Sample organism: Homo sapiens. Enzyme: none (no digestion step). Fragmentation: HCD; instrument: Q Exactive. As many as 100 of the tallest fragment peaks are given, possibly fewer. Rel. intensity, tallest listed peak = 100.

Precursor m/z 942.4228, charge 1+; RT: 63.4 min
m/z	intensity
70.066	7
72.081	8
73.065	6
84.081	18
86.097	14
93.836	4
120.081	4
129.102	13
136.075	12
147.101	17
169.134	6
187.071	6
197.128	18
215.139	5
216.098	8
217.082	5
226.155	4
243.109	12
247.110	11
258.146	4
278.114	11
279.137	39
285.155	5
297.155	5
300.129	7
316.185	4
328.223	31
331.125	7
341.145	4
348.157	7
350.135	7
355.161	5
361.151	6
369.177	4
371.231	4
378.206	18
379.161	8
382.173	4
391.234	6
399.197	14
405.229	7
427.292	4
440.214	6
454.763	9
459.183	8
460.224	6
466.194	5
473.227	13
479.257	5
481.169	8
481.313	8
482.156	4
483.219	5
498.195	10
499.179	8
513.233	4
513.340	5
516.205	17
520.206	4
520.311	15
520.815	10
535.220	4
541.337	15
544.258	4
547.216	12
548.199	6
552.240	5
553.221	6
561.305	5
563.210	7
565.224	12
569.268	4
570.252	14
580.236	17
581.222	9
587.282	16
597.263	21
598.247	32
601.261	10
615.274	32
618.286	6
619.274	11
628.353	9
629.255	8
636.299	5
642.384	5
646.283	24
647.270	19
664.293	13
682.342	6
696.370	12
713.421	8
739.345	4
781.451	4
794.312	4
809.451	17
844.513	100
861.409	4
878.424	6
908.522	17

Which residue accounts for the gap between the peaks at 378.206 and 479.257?
The two peaks differ by 101.051; this matches threonine (T), residue mass 101.048.

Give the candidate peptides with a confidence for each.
{"GEYNTVM(ox)L": "secure, 99%"}

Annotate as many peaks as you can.
- 279.137: y(2)
- 378.206: y(3)
- 479.257: y(4)
- 187.071: b(2)
- 350.135: b(3)
- 565.224: b(5)
- 664.293: b(6)
- 215.139: y(2)-64
- 547.216: b(5)-18
- 548.199: b(5)-17
- 646.283: b(6)-18
- 647.270: b(6)-17
- 636.299: a(6)
- 878.424: p-64
- 72.081: V immonium
- 86.097: L/I immonium
- 136.075: Y immonium

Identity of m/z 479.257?
The ion y(4) accounts for m/z 479.257: the last 4 residues (TVML), charge 1+.

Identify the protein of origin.
Thioredoxin reductase 1, cytoplasmic (TXNRD1, Q16881), residues 432 to 439.

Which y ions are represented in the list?
y2, y3 and y4.

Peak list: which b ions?
b2, b3, b5 and b6.